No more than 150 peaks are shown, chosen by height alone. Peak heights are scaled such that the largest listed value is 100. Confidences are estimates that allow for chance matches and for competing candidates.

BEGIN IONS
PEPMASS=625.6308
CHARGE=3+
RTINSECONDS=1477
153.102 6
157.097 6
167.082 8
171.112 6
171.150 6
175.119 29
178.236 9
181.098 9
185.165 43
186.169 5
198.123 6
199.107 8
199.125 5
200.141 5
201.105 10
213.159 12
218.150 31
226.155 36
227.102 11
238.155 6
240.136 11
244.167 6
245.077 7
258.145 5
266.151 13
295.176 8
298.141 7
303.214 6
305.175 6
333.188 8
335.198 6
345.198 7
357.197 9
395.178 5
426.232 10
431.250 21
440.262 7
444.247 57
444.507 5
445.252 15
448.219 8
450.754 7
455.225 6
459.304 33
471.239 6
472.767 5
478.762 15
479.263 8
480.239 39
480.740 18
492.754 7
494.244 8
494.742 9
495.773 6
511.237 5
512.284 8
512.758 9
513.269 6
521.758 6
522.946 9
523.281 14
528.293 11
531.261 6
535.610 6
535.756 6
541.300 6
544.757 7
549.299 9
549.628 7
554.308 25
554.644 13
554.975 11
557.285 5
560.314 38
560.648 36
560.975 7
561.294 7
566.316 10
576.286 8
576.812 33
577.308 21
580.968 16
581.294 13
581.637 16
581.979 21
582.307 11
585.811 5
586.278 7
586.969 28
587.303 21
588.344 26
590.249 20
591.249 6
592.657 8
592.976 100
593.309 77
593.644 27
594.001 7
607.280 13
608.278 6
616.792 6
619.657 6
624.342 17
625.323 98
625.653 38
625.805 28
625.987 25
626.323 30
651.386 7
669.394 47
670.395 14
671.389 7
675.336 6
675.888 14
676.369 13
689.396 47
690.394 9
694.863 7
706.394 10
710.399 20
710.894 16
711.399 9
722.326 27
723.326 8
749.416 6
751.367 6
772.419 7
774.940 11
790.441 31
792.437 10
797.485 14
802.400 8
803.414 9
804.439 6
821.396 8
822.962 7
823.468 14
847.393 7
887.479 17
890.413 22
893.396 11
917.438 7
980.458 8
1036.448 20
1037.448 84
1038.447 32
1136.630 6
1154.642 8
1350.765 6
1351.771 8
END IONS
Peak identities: 175.119: y1, 303.214: y2, 459.304: y4, 588.344: y5, 689.396: y6, 345.198: y6^2, 790.441: y7, 887.479: y8, 444.247: y8^2, 213.159: b2, 722.326: b6, 821.396: b7, 671.389: y6-H2O, 772.419: y7-H2O, 1037.448: y9-NH3, 478.762: y9-H3PO4^2, 528.293: y10-H3PO4^2, 585.811: y11-H3PO4^2, 890.413: b8-H3PO4, 494.244: b9-H3PO4^2, 544.757: b10-H3PO4^2, 185.165: a2, 592.976: p-H3PO4^3, 186.169: a2 13C, 479.263: y9-H3PO4^2 13C, 494.742: b9-H3PO4^2 13C, 593.309: p-H3PO4^3 13C, 593.644: p-H3PO4^3 13C2, 690.394: y6 13C, 723.326: b6 13C, 1038.447: y9-NH3 13C
Rank 1: VIRS[Phospho]ADVS[Phospho]PTTEGVKR 99%
Modified residues: phosphorylation on S4 and phosphorylation on S8
Formula: C72H129N23O31P2
Error: +0.3 ppm
Bonds covered: 10 of 15
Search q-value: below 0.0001
Observed mass: 1873.871 Da
Stretches of unproven order: V1-I2, R3-D6, G13-V14
Another precursor seems to contribute: VIGSGC[Carbamidomethyl]NLDSAR, 2+, precursor 624.81. Ions: 333.188: y3, 561.294: y5, 675.336: y6, 1036.448: y10

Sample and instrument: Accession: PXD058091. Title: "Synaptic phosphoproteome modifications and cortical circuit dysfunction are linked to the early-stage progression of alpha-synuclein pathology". Sample organism: Mus musculus. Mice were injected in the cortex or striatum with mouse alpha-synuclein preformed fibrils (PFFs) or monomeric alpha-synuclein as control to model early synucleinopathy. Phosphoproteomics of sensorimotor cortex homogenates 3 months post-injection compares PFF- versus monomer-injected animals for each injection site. Sample details: strain: C57; material: sensorimotor cortex homogenate; treatment: monomeric alpha-synuclein (control); time: 3 months post-injection; extract: phosphopeptide enrichment (PolyMAC). Digestion of the proteins employed trypsin. Instrument: Orbitrap Fusion Lumos (fragmentation by HCD).